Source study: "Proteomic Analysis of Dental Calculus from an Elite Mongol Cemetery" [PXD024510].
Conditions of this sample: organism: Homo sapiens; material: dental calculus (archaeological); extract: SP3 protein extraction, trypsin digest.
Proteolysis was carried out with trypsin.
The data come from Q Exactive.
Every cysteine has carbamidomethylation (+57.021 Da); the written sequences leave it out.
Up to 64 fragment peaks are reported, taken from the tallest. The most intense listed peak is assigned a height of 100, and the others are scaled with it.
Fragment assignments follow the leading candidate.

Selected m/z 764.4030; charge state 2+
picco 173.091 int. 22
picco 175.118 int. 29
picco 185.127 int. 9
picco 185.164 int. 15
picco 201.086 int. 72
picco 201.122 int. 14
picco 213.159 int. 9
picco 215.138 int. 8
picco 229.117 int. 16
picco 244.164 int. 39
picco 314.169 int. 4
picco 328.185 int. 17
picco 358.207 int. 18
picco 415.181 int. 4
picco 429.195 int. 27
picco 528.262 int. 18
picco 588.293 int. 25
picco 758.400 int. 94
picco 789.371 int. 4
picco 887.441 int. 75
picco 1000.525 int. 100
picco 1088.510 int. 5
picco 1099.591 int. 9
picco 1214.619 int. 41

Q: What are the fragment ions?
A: 244.164 -> y2+ +PK; 358.207 -> y3+ +N; 588.293 -> y5+ +TE; 758.400 -> y7+ +GL; 887.441 -> y8+ +E; 1000.525 -> y9+ +L; 1099.591 -> y10+ +V; 1214.619 -> y11+ +D; 201.086 -> b2+ +AE; 314.169 -> b3+ +I; 429.195 -> b4+ +D; 528.262 -> b5+ +V; 173.091 -> a2+; 185.164 -> internal VL-CO; 201.122 -> internal ID-CO; 213.159 -> internal VL; 215.138 -> internal LT; 229.117 -> internal ID; 328.185 -> internal IDV

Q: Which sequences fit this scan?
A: AEIDVLEGLTENPK, 0.99

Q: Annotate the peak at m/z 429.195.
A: The m/z 429.195 peak is b4+, meaning the first 4 residues (AEID), charge 1+.

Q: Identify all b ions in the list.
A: b2, b3, b4 and b5.

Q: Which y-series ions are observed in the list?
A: y2, y3, y5, y7, y8, y9, y10 and y11.